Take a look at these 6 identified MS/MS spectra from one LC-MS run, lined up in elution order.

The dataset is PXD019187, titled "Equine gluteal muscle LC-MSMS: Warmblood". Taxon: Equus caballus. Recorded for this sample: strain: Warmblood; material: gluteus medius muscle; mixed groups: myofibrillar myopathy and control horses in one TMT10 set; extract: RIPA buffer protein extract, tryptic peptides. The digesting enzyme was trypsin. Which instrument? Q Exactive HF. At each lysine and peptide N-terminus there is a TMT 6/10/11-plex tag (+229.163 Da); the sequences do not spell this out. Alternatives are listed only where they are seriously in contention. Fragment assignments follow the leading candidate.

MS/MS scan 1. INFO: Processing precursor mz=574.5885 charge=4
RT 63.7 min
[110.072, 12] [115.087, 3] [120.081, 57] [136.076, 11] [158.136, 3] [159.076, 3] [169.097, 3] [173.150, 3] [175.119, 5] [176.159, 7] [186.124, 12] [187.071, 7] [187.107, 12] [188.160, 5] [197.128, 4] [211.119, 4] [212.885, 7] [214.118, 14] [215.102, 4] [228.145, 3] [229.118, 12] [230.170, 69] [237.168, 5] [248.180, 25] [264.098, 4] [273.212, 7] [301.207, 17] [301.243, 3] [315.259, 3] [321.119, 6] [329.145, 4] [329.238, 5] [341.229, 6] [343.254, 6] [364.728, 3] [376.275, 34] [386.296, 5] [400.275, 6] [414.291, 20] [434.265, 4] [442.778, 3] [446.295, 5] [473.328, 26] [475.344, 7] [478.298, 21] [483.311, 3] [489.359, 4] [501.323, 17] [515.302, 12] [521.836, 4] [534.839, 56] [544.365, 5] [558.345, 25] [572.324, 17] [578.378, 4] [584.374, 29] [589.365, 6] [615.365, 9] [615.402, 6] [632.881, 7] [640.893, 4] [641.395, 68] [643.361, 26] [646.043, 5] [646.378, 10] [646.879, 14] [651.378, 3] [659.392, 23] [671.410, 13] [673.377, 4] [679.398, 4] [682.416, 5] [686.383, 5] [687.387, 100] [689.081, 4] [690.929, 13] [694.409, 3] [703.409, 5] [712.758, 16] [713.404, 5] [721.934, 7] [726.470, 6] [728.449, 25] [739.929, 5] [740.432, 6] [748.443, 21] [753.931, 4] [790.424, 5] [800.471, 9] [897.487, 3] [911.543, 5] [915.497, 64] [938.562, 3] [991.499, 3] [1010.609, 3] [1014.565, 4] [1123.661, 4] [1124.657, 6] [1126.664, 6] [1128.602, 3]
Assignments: 159.08 (SA internal), 169.10 (AP internal), 186.12 (VN-CO internal), 187.07 (GE internal), 187.11 (DV-CO internal), 214.12 (VN internal), 215.10 (DV internal), 228.15 (AR internal), 229.12 (ID internal), 230.17 (intact tag), 237.17 (y2^2), 273.21 (a1), 301.21 (b1), 329.15 (DVN internal), 341.23 (IAR internal), 364.73 (y5^2), 376.28 (y1), 386.30 (a2), 414.29 (b2), 434.27 (y6-NH3^2), 442.78 (y6^2), 473.33 (y2), 478.30 (y7^2), 483.31 (b3-H2O), 501.32 (b3), 534.84 (y8^2), 544.37 (y3), 558.35 (b4), 584.37 (y9^2), 632.88 (y10-NH3^2), 641.40 (y10^2), 659.39 (a5), 682.42 (y11-NH3^2), 687.39 (b5), 690.93 (y11^2), 728.45 (y5), 739.93 (y12-NH3^2), 740.43 (y12-NH3^2 M+1), 748.44 (y12^2), 800.47 (b6), 897.49 (b7-H2O), 915.50 (b7), 938.56 (y7-NH3), 1014.57 (b8), 1128.60 (b9)
Putative peptide: AISGEIDVNVIARPSAPK
Match confidence: confident
Modifications: only the fixed ones; Protein match: Titin (TTN, A0A5F5PKC5); Position in protein: 14365-14382; Neutral mass: 2294.325 Da

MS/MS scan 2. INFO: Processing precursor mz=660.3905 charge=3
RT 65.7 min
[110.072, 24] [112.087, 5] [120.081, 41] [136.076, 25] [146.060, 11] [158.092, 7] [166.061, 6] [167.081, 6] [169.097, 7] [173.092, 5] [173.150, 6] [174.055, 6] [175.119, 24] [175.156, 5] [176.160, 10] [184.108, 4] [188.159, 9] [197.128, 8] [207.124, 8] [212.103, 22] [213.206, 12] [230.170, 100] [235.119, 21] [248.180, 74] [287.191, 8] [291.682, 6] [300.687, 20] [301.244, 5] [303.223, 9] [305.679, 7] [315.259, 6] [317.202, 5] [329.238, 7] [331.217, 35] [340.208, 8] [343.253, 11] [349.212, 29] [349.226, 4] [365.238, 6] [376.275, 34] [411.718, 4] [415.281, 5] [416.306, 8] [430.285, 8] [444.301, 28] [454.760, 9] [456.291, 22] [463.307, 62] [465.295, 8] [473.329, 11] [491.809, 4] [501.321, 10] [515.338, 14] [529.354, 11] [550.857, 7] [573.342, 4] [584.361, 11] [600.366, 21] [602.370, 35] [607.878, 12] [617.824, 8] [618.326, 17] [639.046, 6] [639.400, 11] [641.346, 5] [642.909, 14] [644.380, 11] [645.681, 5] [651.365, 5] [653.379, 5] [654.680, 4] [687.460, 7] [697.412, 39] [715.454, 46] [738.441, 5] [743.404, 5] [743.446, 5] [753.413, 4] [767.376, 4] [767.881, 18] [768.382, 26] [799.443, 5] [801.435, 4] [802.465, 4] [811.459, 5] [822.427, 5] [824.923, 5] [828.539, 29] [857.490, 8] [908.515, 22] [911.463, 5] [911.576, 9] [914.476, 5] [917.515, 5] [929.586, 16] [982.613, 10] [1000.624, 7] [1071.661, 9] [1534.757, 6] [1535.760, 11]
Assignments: 110.07 (immonium H), 169.10 (AP internal), 173.09 (TA internal), 184.11 (PN-CO internal), 207.12 (PH-CO internal), 212.10 (PN internal), 230.17 (intact tag), 235.12 (PH internal), 291.68 (y3-H2O^2), 300.69 (y3^2), 303.22 (a1), 331.22 (b1), 340.21 (y4-H2O^2), 349.21 (y4^2), 376.28 (y1), 416.31 (a2), 444.30 (b2), 454.76 (y6^2), 463.31 (y2), 515.34 (b3), 584.36 (b4-H2O), 600.37 (y3), 602.37 (b4), 687.46 (a5), 697.41 (y4), 715.45 (b5), 811.46 (y5), 828.54 (b6), 908.52 (y6), 911.58 (b7-H2O), 929.59 (b7), 982.61 (b8-H2O), 1000.62 (b8), 1071.66 (b9)
Putative peptide: TIASLLTAAPNPHSK
Match confidence: confident
Modifications: only the fixed ones; Protein match: Synaptopodin 2-like protein (SYNPO2L, F7DZH1); Position in protein: 325-339; Neutral mass: 1978.150 Da

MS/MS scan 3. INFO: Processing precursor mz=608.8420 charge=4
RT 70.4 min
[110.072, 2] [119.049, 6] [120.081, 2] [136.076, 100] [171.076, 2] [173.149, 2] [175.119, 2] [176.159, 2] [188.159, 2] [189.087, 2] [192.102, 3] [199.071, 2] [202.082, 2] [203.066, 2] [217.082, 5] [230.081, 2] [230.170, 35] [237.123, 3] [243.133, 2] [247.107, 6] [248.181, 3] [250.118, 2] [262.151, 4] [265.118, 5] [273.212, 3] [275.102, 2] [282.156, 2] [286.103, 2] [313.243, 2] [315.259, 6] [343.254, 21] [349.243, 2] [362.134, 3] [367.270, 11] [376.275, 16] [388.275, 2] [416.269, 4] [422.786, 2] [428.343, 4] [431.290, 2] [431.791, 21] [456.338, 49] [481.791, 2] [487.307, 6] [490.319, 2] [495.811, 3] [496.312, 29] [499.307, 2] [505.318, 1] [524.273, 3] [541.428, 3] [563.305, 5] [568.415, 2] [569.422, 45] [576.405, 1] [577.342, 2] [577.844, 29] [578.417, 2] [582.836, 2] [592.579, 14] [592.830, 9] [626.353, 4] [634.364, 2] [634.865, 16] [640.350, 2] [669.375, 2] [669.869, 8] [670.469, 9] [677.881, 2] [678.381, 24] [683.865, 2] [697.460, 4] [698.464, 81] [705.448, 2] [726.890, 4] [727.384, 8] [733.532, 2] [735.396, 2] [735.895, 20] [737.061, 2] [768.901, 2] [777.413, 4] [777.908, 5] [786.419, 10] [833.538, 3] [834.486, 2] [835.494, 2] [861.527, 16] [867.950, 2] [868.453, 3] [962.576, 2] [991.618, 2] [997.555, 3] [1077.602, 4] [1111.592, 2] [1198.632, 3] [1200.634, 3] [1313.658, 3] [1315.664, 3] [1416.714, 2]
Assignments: 136.08 (immonium Y), 189.09 (TD-CO internal), 199.07 (TD-H2O internal), 202.08 (SN internal), 203.07 (DS internal), 217.08 (TD internal), 230.17 (intact tag), 237.12 (YT-CO internal), 243.13 (LE internal), 247.11 (YT-H2O internal), 265.12 (YT internal), 315.26 (a1), 343.25 (b1), 367.27 (y2^2), 376.28 (y1), 422.79 (y3-H2O^2), 428.34 (a2), 431.79 (y3^2), 456.34 (b2), 487.31 (y4-H2O^2), 496.31 (y4^2), 541.43 (a3), 569.42 (b3), 577.84 (y5^2), 626.35 (y6-NH3^2), 634.87 (y6^2), 669.38 (y7-H2O^2), 669.87 (y7-NH3^2), 670.47 (a4), 678.38 (y7^2), 698.46 (b4), 726.89 (y8-H2O^2), 727.38 (y8-NH3^2), 733.53 (y2), 735.90 (y8^2), 777.41 (y9-H2O^2), 777.91 (y9-NH3^2), 786.42 (y9^2), 833.54 (a5), 861.53 (b5), 867.95 (y10^2), 868.45 (y10^2 M+1), 962.58 (b6), 991.62 (y4), 1077.60 (b7)
Putative peptide: LLLEYTDSNYEEKK
Match confidence: confident
Modifications: only the fixed ones; Neutral mass: 2431.339 Da

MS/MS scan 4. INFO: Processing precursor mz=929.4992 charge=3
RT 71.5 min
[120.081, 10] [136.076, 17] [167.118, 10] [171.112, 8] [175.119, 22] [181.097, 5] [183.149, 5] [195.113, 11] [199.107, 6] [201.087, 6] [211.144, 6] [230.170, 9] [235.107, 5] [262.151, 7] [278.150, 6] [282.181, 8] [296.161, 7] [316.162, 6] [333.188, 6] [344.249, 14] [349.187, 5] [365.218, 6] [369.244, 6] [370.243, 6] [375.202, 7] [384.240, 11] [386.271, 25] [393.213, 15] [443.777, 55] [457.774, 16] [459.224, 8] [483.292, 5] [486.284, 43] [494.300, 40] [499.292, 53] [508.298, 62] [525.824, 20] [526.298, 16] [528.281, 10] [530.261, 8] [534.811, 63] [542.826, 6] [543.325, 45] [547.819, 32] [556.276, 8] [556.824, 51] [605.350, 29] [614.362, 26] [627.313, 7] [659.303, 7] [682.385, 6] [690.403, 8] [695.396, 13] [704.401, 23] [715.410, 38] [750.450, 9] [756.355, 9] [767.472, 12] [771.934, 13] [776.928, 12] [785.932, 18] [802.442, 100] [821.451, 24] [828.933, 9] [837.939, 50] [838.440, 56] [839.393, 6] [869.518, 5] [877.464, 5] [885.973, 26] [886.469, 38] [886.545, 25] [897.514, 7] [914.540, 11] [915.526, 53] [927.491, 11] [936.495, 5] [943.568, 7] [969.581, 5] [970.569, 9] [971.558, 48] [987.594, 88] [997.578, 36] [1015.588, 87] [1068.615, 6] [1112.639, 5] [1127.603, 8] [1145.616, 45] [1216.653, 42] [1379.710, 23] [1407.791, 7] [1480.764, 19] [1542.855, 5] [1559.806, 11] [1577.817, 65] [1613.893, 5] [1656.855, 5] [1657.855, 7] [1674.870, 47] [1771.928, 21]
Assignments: 120.08 (immonium F), 136.08 (immonium Y), 167.12 (PP-CO internal), 171.11 (LG internal), 175.12 (y1), 181.10 (TP-H2O internal), 183.15 (PL-CO internal), 195.11 (PP internal), 199.11 (TP internal), 201.09 (AE internal), 211.14 (PL internal), 230.17 (intact tag), 235.11 (YA internal), 262.15 (y2), 278.15 (TPP-H2O internal), 282.18 (APL internal), 296.16 (TPP internal), 316.16 (y3-NH3), 333.19 (y3), 384.24 (b5^2), 386.27 (b1), 393.21 (y8-NH3^2), 457.77 (b6^2), 459.22 (PPTY internal), 499.29 (b7-H2O^2), 508.30 (b7^2), 526.30 (y5-NH3), 530.26 (PPTYA internal), 543.33 (y5), 547.82 (b8-H2O^2), 556.28 (PPPTY internal), 556.82 (b8^2), 605.35 (b9^2), 614.36 (y6), 627.31 (PPPTYA internal), 659.30 (PPTYAE internal), 695.40 (b11-H2O^2), 704.40 (b11^2), 715.41 (y7), 750.45 (b5-NH3), 767.47 (b5), 776.93 (b12-H2O^2), 785.93 (b12^2), 802.44 (y8), 821.45 (b13^2), 828.93 (y16-H2O^2), 837.94 (y16^2), 838.44 (y16^2 M+1), 877.46 (b14-NH3^2), 885.97 (b14^2), 886.47 (y17^2), 886.55 (a6), 897.51 (b6-NH3), 914.54 (b6), 915.53 (y9), 927.49 (b15-H2O^2), 936.50 (b15^2), 987.59 (a7), 997.58 (b7-H2O), 1015.59 (b7), 1112.64 (b8), 1127.60 (y11-H2O), 1145.62 (y11), 1216.65 (y12), 1379.71 (y13), 1407.79 (b11), 1480.76 (y14), 1559.81 (y15-H2O), 1577.82 (y15), 1656.86 (y16-H2O), 1657.86 (y16-NH3), 1674.87 (y16), 1771.93 (y17)
Putative peptide: RPLGNFTPPPTYAETLSTAPLASR
Match confidence: confident
Modifications: only the fixed ones; Protein match: Synaptopodin (SYNPO, A0A3Q2HD71); Position in protein: 553-576; Neutral mass: 2785.476 Da

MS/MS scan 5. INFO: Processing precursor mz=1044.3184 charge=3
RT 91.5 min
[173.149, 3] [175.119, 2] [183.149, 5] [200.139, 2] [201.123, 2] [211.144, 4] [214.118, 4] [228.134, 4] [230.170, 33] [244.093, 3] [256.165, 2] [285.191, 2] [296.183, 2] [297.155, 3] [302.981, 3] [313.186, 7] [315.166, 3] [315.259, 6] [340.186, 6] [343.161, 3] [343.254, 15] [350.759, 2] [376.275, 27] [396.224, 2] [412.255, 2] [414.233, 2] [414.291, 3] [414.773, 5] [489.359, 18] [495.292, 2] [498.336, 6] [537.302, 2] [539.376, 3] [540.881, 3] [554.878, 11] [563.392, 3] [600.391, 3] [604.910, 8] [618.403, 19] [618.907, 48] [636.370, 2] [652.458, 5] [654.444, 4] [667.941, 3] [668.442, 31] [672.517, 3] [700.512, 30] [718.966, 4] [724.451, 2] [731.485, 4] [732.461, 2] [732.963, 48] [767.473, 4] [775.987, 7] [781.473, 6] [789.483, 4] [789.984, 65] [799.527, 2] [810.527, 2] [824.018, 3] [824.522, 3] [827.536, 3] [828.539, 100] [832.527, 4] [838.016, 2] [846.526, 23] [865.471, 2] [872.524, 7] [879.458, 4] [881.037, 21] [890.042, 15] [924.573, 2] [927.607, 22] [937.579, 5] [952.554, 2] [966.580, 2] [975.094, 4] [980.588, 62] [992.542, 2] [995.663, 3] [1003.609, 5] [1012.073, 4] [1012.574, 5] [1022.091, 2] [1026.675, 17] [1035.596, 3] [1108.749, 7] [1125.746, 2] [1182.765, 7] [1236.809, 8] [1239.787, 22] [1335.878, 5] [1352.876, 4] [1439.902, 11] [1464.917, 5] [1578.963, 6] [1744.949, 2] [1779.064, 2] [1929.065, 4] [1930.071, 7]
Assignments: 183.15 (PL-CO internal), 200.14 (QV-CO internal), 201.12 (IS internal), 211.14 (PL internal), 214.12 (GGV internal), 228.13 (QV internal), 230.17 (intact tag), 244.09 (EN internal), 256.17 (GVV internal), 297.16 (NIS-H2O internal), 313.19 (GGVV internal), 315.17 (NIS internal), 315.26 (a1), 340.19 (PLE internal), 343.16 (VEN internal), 343.25 (b1), 350.76 (b2^2), 376.28 (y1), 414.77 (y5^2), 489.36 (y2), 498.34 (b5^2), 537.30 (PPTLQ internal), 554.88 (b6^2), 600.39 (y3-H2O), 618.40 (y3), 618.91 (b7^2), 636.37 (PPTLQV internal), 668.44 (b8^2), 672.52 (a2), 700.51 (b2), 724.45 (b9-NH3^2), 731.49 (y4), 732.96 (b9^2), 781.47 (b10-NH3^2), 789.98 (b10^2), 810.53 (y5-H2O), 828.54 (y5), 838.02 (b11-NH3^2), 846.53 (b11^2), 881.04 (b12-H2O^2), 890.04 (b12^2), 927.61 (y6), 937.58 (b13-H2O^2), 966.58 (b14-NH3^2), 975.09 (b14^2), 995.66 (b5), 1003.61 (b15^2), 1026.68 (y7), 1108.75 (b6), 1125.75 (y8), 1182.77 (y9), 1236.81 (b7), 1239.79 (y10), 1335.88 (b8), 1352.88 (y11), 1439.90 (y12), 1464.92 (b9), 1578.96 (b10), 1779.06 (b12)
Putative peptide: IKPPTLQVENISIGGVVVPLELK
Match confidence: confident
Modifications: only the fixed ones; Protein match: Protein phosphatase 3 regulatory subunit B, alpha (DNAAF10, A0A9L0TFT3); Position in protein: 52-74; Neutral mass: 3129.933 Da

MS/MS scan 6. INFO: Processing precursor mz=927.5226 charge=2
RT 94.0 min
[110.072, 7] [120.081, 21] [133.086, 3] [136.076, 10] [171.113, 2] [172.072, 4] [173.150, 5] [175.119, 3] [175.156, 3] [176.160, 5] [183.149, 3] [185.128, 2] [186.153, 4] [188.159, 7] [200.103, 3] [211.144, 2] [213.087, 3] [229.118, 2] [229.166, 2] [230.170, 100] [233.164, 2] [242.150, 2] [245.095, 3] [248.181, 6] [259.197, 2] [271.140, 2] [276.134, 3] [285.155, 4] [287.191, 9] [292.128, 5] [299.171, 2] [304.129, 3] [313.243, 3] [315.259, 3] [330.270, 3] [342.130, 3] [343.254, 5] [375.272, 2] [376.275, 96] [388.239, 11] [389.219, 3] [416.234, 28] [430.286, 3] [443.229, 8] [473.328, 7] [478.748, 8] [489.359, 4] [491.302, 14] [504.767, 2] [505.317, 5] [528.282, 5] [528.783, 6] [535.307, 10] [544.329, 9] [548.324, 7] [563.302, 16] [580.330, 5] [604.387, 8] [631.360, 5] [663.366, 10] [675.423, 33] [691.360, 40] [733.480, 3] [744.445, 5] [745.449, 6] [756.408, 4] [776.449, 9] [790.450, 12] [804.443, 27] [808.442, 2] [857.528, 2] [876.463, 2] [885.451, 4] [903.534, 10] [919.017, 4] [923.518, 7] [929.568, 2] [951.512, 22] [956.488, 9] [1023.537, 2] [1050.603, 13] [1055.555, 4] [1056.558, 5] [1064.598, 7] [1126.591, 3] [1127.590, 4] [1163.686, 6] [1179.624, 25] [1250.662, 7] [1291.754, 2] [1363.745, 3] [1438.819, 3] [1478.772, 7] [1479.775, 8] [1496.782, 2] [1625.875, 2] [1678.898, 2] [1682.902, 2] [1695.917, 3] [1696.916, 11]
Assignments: 120.08 (immonium F), 185.13 (AL internal), 229.12 (LD internal), 230.17 (intact tag), 242.15 (QL internal), 259.20 (a1), 276.13 (FQ internal), 287.19 (b1), 376.28 (y1), 388.24 (a2), 389.22 (FQL internal), 416.23 (b2), 491.30 (y2), 535.31 (a3), 563.30 (b3), 604.39 (y3), 663.37 (a4), 675.42 (y4), 691.36 (b4), 776.45 (a5), 790.45 (y5), 804.44 (b5), 903.53 (y6), 919.02 (precursor-NH3^2), 923.52 (a6), 951.51 (b6), 1050.60 (y7), 1064.60 (b7), 1163.69 (y8), 1179.62 (b8), 1250.66 (b9), 1291.75 (y9), 1363.75 (b10), 1438.82 (y10), 1478.77 (b11), 1479.78 (b11 M+1)
Putative peptide: GEFQLFLDALDK
Match confidence: confident
Modifications: only the fixed ones; Neutral mass: 1853.031 Da